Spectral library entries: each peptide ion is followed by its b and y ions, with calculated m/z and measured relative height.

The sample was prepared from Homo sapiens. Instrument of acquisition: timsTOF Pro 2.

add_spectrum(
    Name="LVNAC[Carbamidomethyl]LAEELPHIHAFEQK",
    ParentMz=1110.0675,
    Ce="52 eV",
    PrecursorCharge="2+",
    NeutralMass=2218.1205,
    mzs=[327.20,398.24,558.27,622.32,671.35,742.39,759.38,871.43,872.46,1000.48,1009.52,1106.57,1113.56,1219.66,1348.70,1460.76,1477.74],
    intensities=[1.000,0.431,0.319,0.660,0.431,0.542,0.410,0.451,0.556,0.375,0.139,0.333,0.507,0.451,0.146,0.083,0.347],
    ann=["b3","b4","b5","y5","b6","b7","y6","b8","y7","b9","y8","y9","b10","y10","y11","b13","y12"]
)

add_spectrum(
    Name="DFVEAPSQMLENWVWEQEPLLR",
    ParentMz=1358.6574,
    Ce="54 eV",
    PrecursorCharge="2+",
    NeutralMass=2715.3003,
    mzs=[362.17,491.21,498.34,562.25,627.38,755.44,1070.56,1118.52,1169.63],
    intensities=[0.642,1.000,0.973,0.780,0.807,0.642,0.697,0.697,0.404],
    ann=["b3","b4","y4","b5","y5","y6","y8","b10","y9"]
)

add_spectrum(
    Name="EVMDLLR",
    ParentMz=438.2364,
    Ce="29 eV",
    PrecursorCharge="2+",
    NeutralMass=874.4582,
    mzs=[229.12,288.20,360.16,475.19,516.31,647.35,701.35],
    intensities=[0.212,0.451,0.332,0.207,0.193,1.000,0.151],
    ann=["b2","y2","b3","b4","y4","y5","b6"]
)

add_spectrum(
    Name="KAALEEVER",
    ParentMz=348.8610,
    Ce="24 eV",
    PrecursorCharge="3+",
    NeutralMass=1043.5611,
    mzs=[257.16,271.18,304.16,384.26,403.23,513.30,532.27,642.35,661.32,774.40],
    intensities=[0.491,0.767,0.699,0.638,1.000,0.301,0.448,0.448,0.325,0.528],
    ann=["b5^2+","b3","y2","b4","y3","b5","y4","b6","y5","y6"]
)